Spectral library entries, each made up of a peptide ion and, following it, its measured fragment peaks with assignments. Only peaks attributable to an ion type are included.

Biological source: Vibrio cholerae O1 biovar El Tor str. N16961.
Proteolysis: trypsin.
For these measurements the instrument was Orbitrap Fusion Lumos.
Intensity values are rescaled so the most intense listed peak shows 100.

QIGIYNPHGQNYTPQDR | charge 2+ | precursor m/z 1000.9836
mz 136.076 intensity 11 ann imm. Y
mz 175.119 intensity 39 ann y1
mz 207.124 intensity 9 ann int. PH-CO
mz 214.155 intensity 22 ann a2
mz 235.120 intensity 10 ann int. PH
mz 242.150 intensity 16 ann b2
mz 278.115 intensity 11 ann int. YN
mz 281.161 intensity 15 ann b3-H2O
mz 299.172 intensity 31 ann b3
mz 394.246 intensity 9 ann b4-H2O
mz 395.230 intensity 24 ann b4-NH3
mz 412.256 intensity 10 ann b4
mz 498.231 intensity 12 ann y4-NH3
mz 515.258 intensity 59 ann y4
mz 608.280 intensity 17 ann y10^2
mz 616.305 intensity 18 ann y5
mz 656.806 intensity 19 ann y11^2
mz 657.305 intensity 21 ann y11^2 M+1
mz 671.349 intensity 9 ann b6-H2O
mz 779.366 intensity 12 ann y6
mz 880.406 intensity 9 ann y15^2
mz 893.410 intensity 19 ann y7
mz 991.982 intensity 18 ann p-H2O^2
mz 992.475 intensity 40 ann p-NH3^2
mz 1021.470 intensity 13 ann y8
mz 1078.493 intensity 84 ann y9
mz 1215.549 intensity 21 ann y10
mz 1295.571 intensity 13 ann y11-NH3
mz 1312.604 intensity 100 ann y11
mz 1426.650 intensity 25 ann y12
mz 1589.721 intensity 20 ann y13
Assignment confidence: 0.99

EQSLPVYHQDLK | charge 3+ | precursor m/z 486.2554
mz 110.072 intensity 16 ann imm. H
mz 129.103 intensity 81 ann y1-H2O
mz 136.076 intensity 37 ann imm. Y
mz 147.113 intensity 26 ann y1
mz 240.098 intensity 37 ann b2-H2O
mz 260.197 intensity 56 ann y2
mz 327.130 intensity 29 ann b3-H2O
mz 500.267 intensity 100 ann y8^2
mz 544.216 intensity 15 ann int. YHQD
mz 640.342 intensity 27 ann y5
mz 740.339 intensity 60 ann int. PVYHQD
mz 803.406 intensity 65 ann y6
mz 902.474 intensity 17 ann y7
mz 999.527 intensity 33 ann y8
Assignment confidence: 0.90